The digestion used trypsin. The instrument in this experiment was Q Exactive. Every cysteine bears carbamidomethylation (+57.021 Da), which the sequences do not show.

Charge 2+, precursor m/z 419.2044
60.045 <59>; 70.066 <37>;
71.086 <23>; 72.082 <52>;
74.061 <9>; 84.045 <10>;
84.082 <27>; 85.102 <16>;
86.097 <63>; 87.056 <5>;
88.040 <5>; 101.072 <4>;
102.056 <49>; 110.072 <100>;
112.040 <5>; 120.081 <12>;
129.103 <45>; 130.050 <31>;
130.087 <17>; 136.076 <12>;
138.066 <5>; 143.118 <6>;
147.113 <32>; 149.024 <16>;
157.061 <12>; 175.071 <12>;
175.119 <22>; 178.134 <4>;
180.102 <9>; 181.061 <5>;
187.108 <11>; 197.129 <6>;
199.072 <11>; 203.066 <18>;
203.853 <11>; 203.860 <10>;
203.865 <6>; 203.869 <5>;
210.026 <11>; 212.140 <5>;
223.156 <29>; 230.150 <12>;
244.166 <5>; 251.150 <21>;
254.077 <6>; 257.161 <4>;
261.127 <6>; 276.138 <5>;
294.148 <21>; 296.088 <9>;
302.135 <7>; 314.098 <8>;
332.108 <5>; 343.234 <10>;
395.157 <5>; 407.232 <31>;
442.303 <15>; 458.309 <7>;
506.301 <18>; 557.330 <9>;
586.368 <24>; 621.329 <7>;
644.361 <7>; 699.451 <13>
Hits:
1. [+42.0106]-SSDVLM[+15.9949]K - very strong
Modified residues: acetylation on the N-terminus and oxidation on M6
Chemical formula: C34H60N8O14S
Calculated monoisotopic mass: 836.3950 Da
Matched intensity: 51%
Bond coverage: 6 of 6
Stretches of unproven order: none
Peak identities:
m/z 86.097: L/I immonium
m/z 60.045: S immonium
m/z 72.082: V immonium
m/z 102.056: a1
m/z 129.103: y1-18
m/z 147.113: y1
m/z 130.050: b1
m/z 407.232: y3
m/z 84.082: K-17 immonium
m/z 294.148: y2
m/z 506.301: y4
m/z 130.087: y1-17
m/z 442.303: y4-64
m/z 230.150: y2-64
m/z 199.072: b2-18
m/z 343.234: y3-64
m/z 557.330: y5-64
m/z 314.098: b3-18
m/z 621.329: y5
m/z 644.361: y6-64
m/z 302.135: int(SDV)
m/z 332.108: b3
m/z 88.040: D immonium
m/z 276.138: y2-18